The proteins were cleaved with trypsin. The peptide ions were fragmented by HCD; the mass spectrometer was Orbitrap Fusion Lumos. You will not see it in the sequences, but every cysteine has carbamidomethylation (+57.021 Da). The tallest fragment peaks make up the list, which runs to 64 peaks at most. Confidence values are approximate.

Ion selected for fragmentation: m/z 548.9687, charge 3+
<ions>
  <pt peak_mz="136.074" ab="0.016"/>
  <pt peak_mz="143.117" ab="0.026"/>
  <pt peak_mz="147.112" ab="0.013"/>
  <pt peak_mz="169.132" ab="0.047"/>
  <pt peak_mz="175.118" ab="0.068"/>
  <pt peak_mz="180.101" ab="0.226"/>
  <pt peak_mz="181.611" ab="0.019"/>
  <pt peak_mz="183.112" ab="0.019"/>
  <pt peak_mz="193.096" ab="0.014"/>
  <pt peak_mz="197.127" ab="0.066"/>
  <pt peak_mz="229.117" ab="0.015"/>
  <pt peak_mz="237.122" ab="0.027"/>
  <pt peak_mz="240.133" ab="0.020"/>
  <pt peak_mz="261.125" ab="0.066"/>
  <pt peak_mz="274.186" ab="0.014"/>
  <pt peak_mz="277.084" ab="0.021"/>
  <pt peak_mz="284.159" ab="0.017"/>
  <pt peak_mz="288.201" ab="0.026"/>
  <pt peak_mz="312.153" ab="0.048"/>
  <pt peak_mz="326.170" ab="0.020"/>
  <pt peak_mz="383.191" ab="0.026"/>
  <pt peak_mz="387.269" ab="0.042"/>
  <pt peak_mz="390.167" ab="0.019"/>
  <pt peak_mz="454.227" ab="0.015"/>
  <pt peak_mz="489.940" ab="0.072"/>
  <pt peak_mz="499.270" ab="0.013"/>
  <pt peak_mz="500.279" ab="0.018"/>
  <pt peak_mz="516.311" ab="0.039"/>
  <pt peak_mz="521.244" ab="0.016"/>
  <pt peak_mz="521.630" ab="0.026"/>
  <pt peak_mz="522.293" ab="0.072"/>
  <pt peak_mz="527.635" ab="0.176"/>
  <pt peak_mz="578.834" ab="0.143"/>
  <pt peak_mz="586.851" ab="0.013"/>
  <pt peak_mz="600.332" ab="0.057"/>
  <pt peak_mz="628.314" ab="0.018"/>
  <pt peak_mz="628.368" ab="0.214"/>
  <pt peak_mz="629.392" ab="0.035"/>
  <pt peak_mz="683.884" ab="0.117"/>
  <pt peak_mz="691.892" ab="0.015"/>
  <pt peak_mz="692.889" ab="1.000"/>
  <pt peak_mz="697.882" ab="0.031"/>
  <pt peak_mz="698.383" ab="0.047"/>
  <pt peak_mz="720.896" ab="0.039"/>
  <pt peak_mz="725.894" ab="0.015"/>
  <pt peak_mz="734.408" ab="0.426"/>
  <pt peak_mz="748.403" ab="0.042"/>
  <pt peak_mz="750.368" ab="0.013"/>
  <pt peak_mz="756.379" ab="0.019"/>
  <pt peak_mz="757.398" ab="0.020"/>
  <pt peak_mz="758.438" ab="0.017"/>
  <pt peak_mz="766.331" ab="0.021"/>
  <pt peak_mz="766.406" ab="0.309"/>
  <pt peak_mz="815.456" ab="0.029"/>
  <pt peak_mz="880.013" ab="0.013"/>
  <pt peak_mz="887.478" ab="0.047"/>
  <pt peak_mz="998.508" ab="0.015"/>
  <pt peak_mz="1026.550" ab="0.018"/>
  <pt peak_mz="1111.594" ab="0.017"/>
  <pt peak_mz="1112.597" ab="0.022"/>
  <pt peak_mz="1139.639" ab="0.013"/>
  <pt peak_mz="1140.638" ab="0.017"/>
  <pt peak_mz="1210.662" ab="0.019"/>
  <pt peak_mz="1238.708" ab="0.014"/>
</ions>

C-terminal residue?
Arginine, symbol R.

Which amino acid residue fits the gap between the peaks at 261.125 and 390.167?
That is a gap of 129.042, so it matches glutamate (E) (residue mass 129.043).

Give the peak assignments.
y1 +R = 175.12, y2 +V = 274.19, y3 +L = 387.27, y4 +E = 516.31, y5 +L = 629.39, y6 +E = 758.44, y8 2+ +RE = 522.29, y9 2+ +I = 578.83, y10 2+ +V = 628.37, y11 2+ +E = 692.89, y12 2+ +M(+15.99) = 766.41, b2 +LM(+15.99) = 261.13, b3 +E = 390.17, y8-NH3 = 1026.55, y9-NH3 = 1139.64, y10-NH3 = 1238.71, y11-H2O 2+ = 683.88, y12-CH4SO 2+ = 734.41, y12-H2O 2+ = 757.40, b2-CH4SO = 197.13, b3-CH4SO = 326.17, parent-CH4SO 3+ = 527.64, int. EV = 229.12, int. M(+15.99)E = 277.08, y9-NH3 isotope = 1140.64

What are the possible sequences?
#1 LM(+15.99)EVIREELELVR 99%

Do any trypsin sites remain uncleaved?
It contains 1, located after R6.

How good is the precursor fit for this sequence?
From the calculated m/z, 548.9712, an error of -4.5 ppm follows.

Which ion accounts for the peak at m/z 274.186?
Peak m/z 274.186 -> y2: the last 2 residues (VR), charge 1+.

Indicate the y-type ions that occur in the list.
y1, y2, y3, y4, y5, y6, y8, y9, y10, y11 and y12.